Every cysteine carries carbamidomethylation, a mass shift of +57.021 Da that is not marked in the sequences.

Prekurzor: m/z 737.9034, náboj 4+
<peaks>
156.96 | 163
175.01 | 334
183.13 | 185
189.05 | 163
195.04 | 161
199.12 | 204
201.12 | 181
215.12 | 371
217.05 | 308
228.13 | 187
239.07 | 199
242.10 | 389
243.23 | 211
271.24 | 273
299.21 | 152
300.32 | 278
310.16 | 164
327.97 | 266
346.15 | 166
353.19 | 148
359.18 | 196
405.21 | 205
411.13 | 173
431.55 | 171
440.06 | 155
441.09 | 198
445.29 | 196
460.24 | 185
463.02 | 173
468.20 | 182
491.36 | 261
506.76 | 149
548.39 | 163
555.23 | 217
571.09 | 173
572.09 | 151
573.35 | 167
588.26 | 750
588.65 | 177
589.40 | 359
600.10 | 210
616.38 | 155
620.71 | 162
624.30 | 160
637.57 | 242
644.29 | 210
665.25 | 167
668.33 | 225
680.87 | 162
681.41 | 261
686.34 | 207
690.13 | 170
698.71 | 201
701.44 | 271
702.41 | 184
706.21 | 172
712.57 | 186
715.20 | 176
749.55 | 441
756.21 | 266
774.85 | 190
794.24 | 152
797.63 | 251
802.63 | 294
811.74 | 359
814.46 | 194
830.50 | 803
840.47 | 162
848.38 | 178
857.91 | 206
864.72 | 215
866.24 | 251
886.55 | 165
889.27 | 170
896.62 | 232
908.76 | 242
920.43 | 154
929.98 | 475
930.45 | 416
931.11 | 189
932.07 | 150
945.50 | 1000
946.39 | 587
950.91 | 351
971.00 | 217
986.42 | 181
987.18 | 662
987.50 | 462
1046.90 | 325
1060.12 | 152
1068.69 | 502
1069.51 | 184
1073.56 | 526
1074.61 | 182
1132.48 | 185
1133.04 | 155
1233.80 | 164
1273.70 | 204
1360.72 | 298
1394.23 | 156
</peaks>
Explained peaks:
y1	175.01
b2	228.13
y3	359.18
y4	460.24
b5-H2O	555.23
b5	573.35
y5	588.26
y11 2+	637.57
b6-H2O	668.33
y12 2+	680.87
b6	686.34
y6	701.44
b7	814.46
y7	830.50
y15 2+	866.24
y16 2+	929.98
y8	945.50
y8 M+1	946.39
y24 3+	950.91
b18 2+	1060.12
y9	1073.56
y9 M+1	1074.61
y11	1273.70
y12	1360.72
Assignment: VKESEIQYLKQEISSLKDELQTALR [0.99]
Modified residues: none
Monoisotopic mass: 2947.5866 Da
Precursor error: -0.7 ppm
Share of listed intensity explained: 33%
Bonds covered: 17 of 24
Neutral mass: 2947.584 Da
Order taken from the database: E3-E5, Y8-L9, Q11-I13, S15-L16, A23-L24

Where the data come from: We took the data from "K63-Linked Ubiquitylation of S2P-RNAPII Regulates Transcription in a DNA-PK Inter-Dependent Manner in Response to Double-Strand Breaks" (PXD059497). The sample originates from Homo sapiens. Experimental condition: strain: U2OS; material: cell lysate immunoprecipitate; treatment: neocarzinostatin; time: 2 h; antibody: S2P-RNAPII; extract: immunoprecipitation, on-bead digestion. Peptides were produced with trypsin as the protease. Precursors were fragmented using HCD; instrument: Orbitrap Fusion Lumos. Fragment tolerance: 0.5 m/z.